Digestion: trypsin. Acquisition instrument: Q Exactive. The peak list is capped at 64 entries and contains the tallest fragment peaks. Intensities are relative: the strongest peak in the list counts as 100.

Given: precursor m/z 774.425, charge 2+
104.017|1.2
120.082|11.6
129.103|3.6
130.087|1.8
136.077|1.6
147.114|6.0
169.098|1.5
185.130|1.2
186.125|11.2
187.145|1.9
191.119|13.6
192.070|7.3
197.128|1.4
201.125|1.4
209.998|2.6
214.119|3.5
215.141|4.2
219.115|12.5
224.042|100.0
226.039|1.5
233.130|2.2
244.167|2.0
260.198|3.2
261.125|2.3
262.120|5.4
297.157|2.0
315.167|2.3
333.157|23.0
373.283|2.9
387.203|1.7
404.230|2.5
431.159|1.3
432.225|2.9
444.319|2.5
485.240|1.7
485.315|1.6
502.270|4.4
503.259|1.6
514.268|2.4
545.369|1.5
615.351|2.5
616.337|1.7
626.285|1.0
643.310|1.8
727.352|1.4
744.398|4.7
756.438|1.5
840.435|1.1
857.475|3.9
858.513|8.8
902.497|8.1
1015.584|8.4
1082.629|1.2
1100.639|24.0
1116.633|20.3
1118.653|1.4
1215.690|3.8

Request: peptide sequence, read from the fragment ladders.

From precursor m/z 774.425 and charge 2+, the neutral mass comes to 1546.835 Da.

y ions read from the C-terminal end; the starting point is water plus a proton (19.018):
y1 147.114: +128.096 = K
y2 260.198: +113.084 = L/I
y3 373.283: +113.085 = L/I
y4 444.319: +71.036 = A
y5 545.369: +101.050 = T
y(n) 902.497: +357.128 = residues left unassigned
y(n) 1015.584: +113.087 = L/I
y(n) 1116.633: +101.049 = T
y(n) 1215.690: +99.057 = V
How far from the last y ion to MH+? 332.15 = residues left unassigned

b ladder (N-terminus first), start = proton (1.007):
b2 219.115: +218.108 = a gap, perhaps A + F
b3 333.157: +114.042 = N
b4 432.225: +99.068 = V

These steps get as far as [gap 218.108]NVTL[gap 357.128]TALLK, leaving the gaps open. Mass does not tell L from I, so L stands for either.

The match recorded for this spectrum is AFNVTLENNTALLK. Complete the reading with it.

218.108 = AF (calculated 218.106)
357.128 = ENN (calculated 357.128)
The peptide's calculated mass is 1546.836 Da.

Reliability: 0.99
Identified fragments: y1 (147.114) | y2 (260.198) | y3 (373.283) | y4 (444.319) | y5 (545.369) | y8 (902.497) | y9 (1015.584) | y10 (1116.633) | y11 (1215.690) | b2 (219.115) | b3 (333.157) | b4 (432.225) | y1-H2O (129.103) | y1-NH3 (130.087) | a2 (191.119) | a4 (404.230) | internal NVT-H2O (297.157) | internal NVT (315.167) | immonium F (120.082)